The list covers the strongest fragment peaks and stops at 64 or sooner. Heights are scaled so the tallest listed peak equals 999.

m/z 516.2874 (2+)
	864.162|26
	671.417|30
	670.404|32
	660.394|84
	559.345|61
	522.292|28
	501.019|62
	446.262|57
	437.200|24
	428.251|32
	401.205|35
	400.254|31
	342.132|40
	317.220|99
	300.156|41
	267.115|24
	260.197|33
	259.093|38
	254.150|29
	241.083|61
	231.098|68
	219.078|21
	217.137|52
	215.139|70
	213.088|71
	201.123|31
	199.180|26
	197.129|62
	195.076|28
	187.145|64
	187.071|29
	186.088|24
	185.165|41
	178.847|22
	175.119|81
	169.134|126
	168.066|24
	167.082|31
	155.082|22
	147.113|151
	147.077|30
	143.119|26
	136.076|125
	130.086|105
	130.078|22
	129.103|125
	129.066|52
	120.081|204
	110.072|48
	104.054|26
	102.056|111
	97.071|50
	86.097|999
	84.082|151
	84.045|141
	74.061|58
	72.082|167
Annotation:
y1 +K 147.11
y2 +I 260.20
y3 +G 317.22
y4 +E 446.26
y5 +L 559.35
y6 +T 660.39
b2 +EE 259.09
y1-18 129.10
y1-17 130.09
y4-18 428.25
b2-18 241.08
a1 102.06
a2 231.10
EG internal 187.07
LT-28 internal 187.15
LT-18 internal 197.13
LT internal 215.14
LEG internal 300.16
TLEG internal 401.21
imm T 74.06
imm E-18 84.05
imm K-17 84.08
imm L/I 86.10
Ranked matches:
#1 EELTLEGIK	99%
Molecular formula: C45H78N10O17; Precursor mass error: +5.4 ppm; Share of listed intensity explained: 61%; Cleavages seen: 7 of 8; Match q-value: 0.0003; Protein's organism: Homo sapiens; Stretches of unproven order: none

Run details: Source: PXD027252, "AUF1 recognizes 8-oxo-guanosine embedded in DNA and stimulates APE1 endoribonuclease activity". Sample species: Homo sapiens. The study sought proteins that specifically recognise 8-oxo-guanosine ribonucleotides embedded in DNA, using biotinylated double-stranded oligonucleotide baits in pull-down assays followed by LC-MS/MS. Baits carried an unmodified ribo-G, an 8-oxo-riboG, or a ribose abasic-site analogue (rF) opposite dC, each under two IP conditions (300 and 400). Sample details: treatment: bait: dsDNA with 8-oxo-riboG. Digestion protease: trypsin. Fragmentation was carried out by HCD, with Q Exactive as the instrument.